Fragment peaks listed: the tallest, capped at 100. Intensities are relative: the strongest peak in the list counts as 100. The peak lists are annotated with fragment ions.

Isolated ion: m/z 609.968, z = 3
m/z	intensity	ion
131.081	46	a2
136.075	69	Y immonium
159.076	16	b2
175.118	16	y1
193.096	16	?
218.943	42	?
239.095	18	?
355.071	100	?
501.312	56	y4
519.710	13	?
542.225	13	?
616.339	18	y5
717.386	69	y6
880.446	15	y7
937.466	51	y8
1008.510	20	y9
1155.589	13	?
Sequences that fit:
* SADGQTLFAGYTDNVIR - almost certain, 99%
PTMs: none; Theoretical neutral mass: 1826.8799 Da; Explained intensity: 64%; Cleavages seen: 8 of 16; Source protein: Small ribosomal subunit protein RACK1 (ASC1, P38011); Position in protein: 295-311; Protein's organism: Saccharomyces cerevisiae; Neutral mass: 1826.882 Da; Peptide ends: one end was not made by the enzyme; Order taken from the database: S1-A2, D3-F8, N14-I16

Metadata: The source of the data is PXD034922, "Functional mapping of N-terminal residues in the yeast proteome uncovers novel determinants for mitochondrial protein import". In terms of species, the sample is from Saccharomyces cerevisiae. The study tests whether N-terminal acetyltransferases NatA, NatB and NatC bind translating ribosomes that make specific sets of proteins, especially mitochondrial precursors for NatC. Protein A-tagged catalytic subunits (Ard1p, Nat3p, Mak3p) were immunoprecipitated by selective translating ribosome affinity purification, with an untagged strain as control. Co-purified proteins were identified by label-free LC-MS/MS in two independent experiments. Sample conditions: strain: BY4741; material: cells; genotype: MAK3-protein A tagged; treatment: bait Mak3p (NatC); extract: IgG affinity purification of translating ribosomes (sel-TRAP). Proteins were cut into peptides with trypsin. The measurements used Q Exactive as the mass spectrometer and HCD for fragmentation.